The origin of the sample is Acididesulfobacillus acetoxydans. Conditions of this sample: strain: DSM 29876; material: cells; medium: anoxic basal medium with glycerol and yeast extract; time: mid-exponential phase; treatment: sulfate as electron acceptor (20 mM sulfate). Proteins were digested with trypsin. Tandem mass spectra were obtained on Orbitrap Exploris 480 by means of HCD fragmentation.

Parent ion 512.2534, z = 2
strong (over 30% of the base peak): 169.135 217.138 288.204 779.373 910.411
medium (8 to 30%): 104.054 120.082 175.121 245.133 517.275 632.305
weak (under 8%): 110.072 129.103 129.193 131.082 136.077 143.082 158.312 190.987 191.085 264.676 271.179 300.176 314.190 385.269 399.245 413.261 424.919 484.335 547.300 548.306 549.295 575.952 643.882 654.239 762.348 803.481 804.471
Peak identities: y1 +R 175.121 | y2 +L 288.204 | y4 +ND 517.275 | y5 +D 632.305 | y6 +F 779.373 | y7 +M 910.411 | b2 +LM 245.133 | y2-NH3 271.179 | y6-NH3 762.348 | a2 217.138 | imm(M) 104.054 | imm(F) 120.082
Assignment: LMFDNDLR
Match confidence: almost certain, 99%
Modifications: none; Elemental formula: C44H70N12O14S; Matched intensity: 67%; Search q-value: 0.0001; Protein: Phenylalanine--tRNA ligase alpha subunit (pheS, A0A8S0WVZ3); Organism: Acididesulfobacillus acetoxydans; Measured neutral mass: 1022.492 Da; Stretches of unproven order: N5-D6